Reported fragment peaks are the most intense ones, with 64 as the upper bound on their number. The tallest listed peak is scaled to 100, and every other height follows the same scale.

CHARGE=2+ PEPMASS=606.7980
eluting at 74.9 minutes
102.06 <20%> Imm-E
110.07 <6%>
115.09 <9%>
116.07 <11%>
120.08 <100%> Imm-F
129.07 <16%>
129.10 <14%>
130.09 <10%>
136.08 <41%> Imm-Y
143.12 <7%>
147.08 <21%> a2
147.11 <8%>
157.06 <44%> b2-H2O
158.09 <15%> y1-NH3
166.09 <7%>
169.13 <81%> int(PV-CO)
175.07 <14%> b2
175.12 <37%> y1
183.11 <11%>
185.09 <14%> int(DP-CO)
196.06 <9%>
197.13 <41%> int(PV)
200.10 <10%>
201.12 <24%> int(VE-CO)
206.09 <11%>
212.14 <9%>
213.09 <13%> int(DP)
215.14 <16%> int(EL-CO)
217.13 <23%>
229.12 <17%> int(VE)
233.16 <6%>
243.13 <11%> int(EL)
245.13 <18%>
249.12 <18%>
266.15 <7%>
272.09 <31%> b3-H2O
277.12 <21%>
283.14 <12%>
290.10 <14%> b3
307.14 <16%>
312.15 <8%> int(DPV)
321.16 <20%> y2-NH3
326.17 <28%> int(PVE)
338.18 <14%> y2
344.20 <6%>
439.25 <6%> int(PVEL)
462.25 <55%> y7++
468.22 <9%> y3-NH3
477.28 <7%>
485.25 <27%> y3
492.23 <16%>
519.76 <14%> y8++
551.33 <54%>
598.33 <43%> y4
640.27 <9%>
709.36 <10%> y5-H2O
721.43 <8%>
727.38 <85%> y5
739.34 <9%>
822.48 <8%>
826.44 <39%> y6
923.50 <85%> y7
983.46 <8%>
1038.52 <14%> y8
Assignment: SSDPVELFYR
How sure: confident
PTMs: none; Formula: C55H81N13O18; Precursor mass error: -0.7 ppm; Explained intensity: 72%; Bonds covered: 8 of 9; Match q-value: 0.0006; Neutral mass: 1211.581 Da

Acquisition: The sample comes from Brugia malayi. Digestion of the proteins employed trypsin. Instrument used: Q Exactive. Fragmentation used: HCD.